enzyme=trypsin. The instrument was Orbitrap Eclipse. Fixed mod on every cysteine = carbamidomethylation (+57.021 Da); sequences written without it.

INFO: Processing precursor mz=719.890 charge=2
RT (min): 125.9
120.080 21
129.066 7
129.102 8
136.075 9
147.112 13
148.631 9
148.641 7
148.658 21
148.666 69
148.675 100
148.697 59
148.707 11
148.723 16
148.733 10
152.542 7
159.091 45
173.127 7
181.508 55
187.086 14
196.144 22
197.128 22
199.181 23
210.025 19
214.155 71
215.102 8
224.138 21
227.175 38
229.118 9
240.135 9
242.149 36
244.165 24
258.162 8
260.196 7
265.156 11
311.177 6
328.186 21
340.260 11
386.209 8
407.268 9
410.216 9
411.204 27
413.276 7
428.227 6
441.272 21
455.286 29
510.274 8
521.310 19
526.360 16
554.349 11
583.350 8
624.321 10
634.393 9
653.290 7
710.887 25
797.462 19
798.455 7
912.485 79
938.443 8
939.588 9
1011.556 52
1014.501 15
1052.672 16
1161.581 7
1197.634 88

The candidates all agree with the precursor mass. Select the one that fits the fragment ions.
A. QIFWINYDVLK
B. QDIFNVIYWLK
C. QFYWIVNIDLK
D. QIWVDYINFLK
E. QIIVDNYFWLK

D fits best.

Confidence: 99%
Marked peaks:
120.08,immonium F
129.10,y1-H2O
136.08,immonium Y
147.11,y1
159.09,immonium W
214.16,a2
215.10,int(VD)
224.14,b2-H2O
242.15,b2
260.20,y2
407.27,y3
410.22,b3-H2O
411.20,b3-NH3
428.23,b3
510.27,b4-NH3
521.31,y4
624.32,b5-H2O
634.39,y5
710.89,p-H2O^2
797.46,y6
912.49,y7
1011.56,y8
1014.50,b8-H2O
1161.58,b9-H2O
1197.63,y9